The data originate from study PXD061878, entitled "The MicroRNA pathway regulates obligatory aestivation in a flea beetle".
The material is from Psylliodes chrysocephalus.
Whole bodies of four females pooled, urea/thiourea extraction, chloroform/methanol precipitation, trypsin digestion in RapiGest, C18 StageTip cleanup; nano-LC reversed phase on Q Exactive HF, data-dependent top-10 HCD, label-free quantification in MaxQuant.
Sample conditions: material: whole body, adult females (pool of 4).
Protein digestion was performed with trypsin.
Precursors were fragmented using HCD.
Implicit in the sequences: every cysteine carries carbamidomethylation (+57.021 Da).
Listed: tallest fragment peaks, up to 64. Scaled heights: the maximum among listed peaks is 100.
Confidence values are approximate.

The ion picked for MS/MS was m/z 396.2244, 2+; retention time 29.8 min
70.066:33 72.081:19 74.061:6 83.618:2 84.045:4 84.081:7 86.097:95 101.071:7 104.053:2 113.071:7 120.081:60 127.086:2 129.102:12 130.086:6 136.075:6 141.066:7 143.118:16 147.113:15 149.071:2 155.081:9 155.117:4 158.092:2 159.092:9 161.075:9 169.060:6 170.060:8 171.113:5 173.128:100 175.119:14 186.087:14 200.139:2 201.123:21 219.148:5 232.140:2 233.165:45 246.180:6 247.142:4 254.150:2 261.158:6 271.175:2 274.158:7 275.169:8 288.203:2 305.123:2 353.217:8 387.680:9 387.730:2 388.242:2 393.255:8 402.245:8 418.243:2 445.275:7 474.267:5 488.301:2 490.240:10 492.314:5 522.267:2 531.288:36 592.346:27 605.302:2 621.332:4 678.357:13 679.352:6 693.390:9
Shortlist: {"LGFVNNK": 0.75}
Neutral mass: 790.434 Da
Matched peaks: 72.081 (immonium V) | 84.081 (immonium K-NH3) | 86.097 (immonium L/I) | 120.081 (immonium F) | 129.102 (y1-H2O) | 130.086 (y1-NH3) | 143.118 (a2) | 147.113 (y1) | 171.113 (b2) | 261.158 (y2) | 474.267 (y4) | 531.288 (b5) | 621.332 (y5) | 678.357 (y6)